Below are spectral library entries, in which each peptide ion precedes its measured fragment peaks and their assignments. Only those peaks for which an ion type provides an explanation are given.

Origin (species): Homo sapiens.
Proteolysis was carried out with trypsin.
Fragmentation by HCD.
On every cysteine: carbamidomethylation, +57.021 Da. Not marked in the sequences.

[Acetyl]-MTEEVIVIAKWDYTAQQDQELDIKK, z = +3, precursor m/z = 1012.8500
<peaks>
1579.779 <12> = y13
1317.196 <11> = y22²⁺
1315.692 <10> = y11
1252.674 <12> = y21²⁺
1244.670 <35> = y10
1227.612 <10> = y10-NH3
1203.156 <55> = y20²⁺
1146.603 <28> = y19²⁺
1116.594 <12> = y9
1097.067 <26> = y18²⁺
1040.525 <36> = y17²⁺
989.539 <13> = y8+i
988.529 <11> = y8
957.496 <13> = b8
873.517 <11> = y7
844.419 <11> = b7
745.348 <63> = b6
632.262 <94> = b5
614.326 <12> = y10-NH3²⁺
533.196 <100> = b4
515.185 <21> = b4-H2O
503.320 <23> = y4
404.152 <34> = b3
388.293 <29> = y3
386.140 <48> = b3-H2O
360.142 <61> = int TEE
275.210 <11> = y2
275.108 <11> = b2
257.096 <14> = b2-H2O
231.099 <37> = int TE
213.088 <12> = int TE-H2O
147.114 <13> = y1
136.076 <70> = imm. Y
129.103 <76> = y1-H2O
</peaks>
Posterior probability: 99%